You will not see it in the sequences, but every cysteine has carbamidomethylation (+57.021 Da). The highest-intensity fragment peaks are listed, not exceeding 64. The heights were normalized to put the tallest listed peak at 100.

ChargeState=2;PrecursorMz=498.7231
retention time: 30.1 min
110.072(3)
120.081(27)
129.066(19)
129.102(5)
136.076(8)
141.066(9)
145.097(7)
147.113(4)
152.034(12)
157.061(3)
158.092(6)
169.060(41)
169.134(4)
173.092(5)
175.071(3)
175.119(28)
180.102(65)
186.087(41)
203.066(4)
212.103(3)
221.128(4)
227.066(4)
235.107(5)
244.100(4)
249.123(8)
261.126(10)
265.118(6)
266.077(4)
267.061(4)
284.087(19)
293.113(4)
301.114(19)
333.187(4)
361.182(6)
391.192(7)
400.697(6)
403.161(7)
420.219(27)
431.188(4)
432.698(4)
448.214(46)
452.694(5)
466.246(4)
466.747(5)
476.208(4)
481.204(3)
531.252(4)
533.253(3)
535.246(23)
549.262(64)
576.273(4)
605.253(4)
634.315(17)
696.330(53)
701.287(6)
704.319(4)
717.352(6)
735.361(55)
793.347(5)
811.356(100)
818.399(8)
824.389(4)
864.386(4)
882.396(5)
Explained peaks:
175.119  y1
391.192  y3
448.214  y4
549.262  y5
696.330  y6
811.356  y7
186.087  b2
301.114  b3
431.188  y4-NH3
531.252  y5-H2O
793.347  y7-H2O
169.060  b2-NH3
284.087  b3-NH3
158.092  a2
221.128  internal-FT-CO
249.123  internal-FT
120.081  imm. F
Leading candidate: GQDFTGSER
Chance of being right: 99%
Other contenders: nothing close
Share of listed intensity explained: 53%
Bonds covered: 6 of 8
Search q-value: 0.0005
Taxon: Stylophora pistillata
Observed mass: 995.432 Da
Residues the ladder does not order: G1-Q2, S7-E8

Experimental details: The proteins were cleaved with trypsin. Instrument = Q Exactive HF.